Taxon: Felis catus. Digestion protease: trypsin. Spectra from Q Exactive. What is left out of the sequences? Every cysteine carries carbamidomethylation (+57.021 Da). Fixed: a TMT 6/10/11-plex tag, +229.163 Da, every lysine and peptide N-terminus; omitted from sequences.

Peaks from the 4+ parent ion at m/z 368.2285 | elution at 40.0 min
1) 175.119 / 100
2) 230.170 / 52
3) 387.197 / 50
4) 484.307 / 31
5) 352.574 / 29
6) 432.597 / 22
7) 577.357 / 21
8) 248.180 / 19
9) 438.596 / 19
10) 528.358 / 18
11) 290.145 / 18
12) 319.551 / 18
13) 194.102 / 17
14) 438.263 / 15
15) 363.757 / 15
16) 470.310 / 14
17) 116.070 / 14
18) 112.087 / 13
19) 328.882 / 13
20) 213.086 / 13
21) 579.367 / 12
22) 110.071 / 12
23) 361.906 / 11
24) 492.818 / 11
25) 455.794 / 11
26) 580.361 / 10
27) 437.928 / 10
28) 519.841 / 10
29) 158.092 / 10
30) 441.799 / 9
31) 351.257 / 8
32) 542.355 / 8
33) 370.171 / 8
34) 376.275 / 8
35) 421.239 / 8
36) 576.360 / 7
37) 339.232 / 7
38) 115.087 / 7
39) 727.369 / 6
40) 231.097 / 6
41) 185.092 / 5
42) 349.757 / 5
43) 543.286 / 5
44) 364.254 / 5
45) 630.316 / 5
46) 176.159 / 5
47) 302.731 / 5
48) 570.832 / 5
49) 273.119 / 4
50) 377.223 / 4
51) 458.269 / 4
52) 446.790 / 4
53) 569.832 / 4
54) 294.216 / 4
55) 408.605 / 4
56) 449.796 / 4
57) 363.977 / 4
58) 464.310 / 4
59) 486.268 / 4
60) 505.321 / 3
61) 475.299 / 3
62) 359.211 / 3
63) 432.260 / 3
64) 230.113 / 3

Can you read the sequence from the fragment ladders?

The precursor has m/z 368.2285 and charge 4+, which gives a neutral mass of 1468.885 Da.

Start at 19.018 (water plus a proton) and follow the y series from the C-terminus:
y1 175.119: +156.101 = R
y2 290.145: +115.026 = D
y3 387.197: +97.052 = P
y4 486.268: +99.071 = V
y5 543.286: +57.018 = G
y6 630.316: +87.030 = S
y7 727.369: +97.053 = P
Spacing between the final y ion and MH+: 742.52 = a gap that could be K(+229.16) + R, after taking off the terminal +229.16

So far the sequence reads [742.52 Da]PSGVPDR, with masses in place of the unread parts.

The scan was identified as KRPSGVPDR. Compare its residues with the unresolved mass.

Gap 742.52 -> [TMT6plex]-K[TMT6plex]R (742.522)
Whole peptide: calculated 1468.888 Da, measured 1468.885.

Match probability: 99%
Annotation: 112.09 = immonium R-NH3, 158.09 = y1-NH3, 175.12 = y1, 185.09 = int(PS), 194.10 = y3 2+, 213.09 = int(PD), 230.17 = intact tag, 273.12 = y2-NH3, 290.15 = y2, 294.22 = b1 2+, 328.88 = b5 3+, 361.91 = b6 3+, 363.76 = b2-NH3 2+, 363.98 = parent-NH3 4+, 370.17 = y3-NH3, 387.20 = y3, 432.60 = b8 3+, 455.79 = b4-NH3 2+, 464.31 = b4 2+, 484.31 = b5-NH3 2+, 486.27 = y4, 492.82 = b5 2+, 542.36 = b6 2+, 543.29 = y5, 630.32 = y6, 727.37 = y7